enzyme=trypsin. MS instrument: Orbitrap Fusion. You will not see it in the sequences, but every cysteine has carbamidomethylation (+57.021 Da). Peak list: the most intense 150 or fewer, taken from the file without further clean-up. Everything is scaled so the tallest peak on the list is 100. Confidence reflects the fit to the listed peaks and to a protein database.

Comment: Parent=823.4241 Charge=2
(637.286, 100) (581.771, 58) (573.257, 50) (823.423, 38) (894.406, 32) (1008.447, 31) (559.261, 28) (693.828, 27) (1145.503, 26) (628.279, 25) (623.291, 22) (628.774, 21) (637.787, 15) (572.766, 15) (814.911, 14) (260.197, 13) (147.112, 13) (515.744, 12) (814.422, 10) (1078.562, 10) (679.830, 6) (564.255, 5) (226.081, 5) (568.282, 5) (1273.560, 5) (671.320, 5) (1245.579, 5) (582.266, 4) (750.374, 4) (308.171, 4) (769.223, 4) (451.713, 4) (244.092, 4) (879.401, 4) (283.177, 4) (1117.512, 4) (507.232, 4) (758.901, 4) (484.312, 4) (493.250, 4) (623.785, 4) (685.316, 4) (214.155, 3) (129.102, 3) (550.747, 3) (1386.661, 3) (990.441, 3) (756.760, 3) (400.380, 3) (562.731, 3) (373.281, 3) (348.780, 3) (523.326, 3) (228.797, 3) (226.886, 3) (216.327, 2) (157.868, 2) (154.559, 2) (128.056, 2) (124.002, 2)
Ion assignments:
mz,ion
147.112,y1 +K
260.197,y2 +L
373.281,y3 +I
1078.562,y9
758.901,y13++
244.092,b2 +EN
568.282,b5 +PAR
894.406,b8 +PND
1008.447,b9 +N
1145.503,b10 +H
573.257,b10++
1273.560,b11 +Q
637.286,b11++
1386.661,b12 +I
693.828,b12++
750.374,b13++ +L
129.102,y1-H2O
484.312,y4-NH3
226.081,b2-H2O
990.441,b9-H2O
564.255,b10-H2O++
628.279,b11-H2O++
685.316,b12-NH3++
1117.512,a10
814.422,prec-H2O++
814.911,prec-NH3++
823.423,prec++
493.250,int(NHQI)
637.787,b11++ M+1
Best match: ENPARPNDNHQILK [0.99]
Mods: none; Calculated mass: 1644.8332 Da; Precursor error: +0.3 ppm; Bond coverage: 9 of 13; Stretches of unproven order: P3-R5, P6-D8